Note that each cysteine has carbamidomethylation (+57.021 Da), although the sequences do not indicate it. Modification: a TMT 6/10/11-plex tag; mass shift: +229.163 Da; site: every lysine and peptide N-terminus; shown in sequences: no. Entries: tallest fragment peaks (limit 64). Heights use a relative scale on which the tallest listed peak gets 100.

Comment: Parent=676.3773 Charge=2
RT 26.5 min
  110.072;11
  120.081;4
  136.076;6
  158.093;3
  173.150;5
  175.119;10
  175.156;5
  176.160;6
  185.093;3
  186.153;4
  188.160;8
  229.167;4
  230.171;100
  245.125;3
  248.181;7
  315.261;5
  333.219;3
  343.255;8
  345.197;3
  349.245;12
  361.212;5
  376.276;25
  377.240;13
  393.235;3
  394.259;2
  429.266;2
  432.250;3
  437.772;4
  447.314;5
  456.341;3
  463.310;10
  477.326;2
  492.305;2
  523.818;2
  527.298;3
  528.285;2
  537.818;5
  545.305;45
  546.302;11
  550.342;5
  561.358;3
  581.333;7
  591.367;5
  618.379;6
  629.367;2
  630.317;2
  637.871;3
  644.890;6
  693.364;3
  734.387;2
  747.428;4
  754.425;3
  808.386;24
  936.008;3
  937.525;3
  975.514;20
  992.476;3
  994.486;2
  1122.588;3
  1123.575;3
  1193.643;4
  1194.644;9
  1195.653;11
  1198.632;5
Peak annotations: y1 = 376.276, y3 = 561.358, y4 = 618.379, y5 = 747.428, y7 = 975.514, b1 = 377.240, a1 = 349.245, imm(F) = 120.081, whole tag = 230.171
Top candidate: FPMEGGQK, 98%
Modifications: only the fixed ones; Calculated mass: 1350.7372 Da; Cleavages seen: 5 of 7; Protein: SH3 and PX domain-containing protein 2B (SH3PXD2B, A1X283); Position in protein: 59-66; Organism: Homo sapiens; Measured neutral mass: 1350.740 Da; Residues the ladder does not order: P2-M3, G6-Q7

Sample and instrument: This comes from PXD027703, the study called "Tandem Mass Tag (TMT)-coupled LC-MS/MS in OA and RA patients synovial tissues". Species: Homo sapiens. Conditions of this sample: run type: fraction series; material: synovial tissue; mixed groups: rheumatoid arthritis pools and osteoarthritis pools; extract: high pH reversed-phase peptide fraction. Proteins were proteolysed with trypsin. MS2 spectra: HCD, acquired on Q Exactive.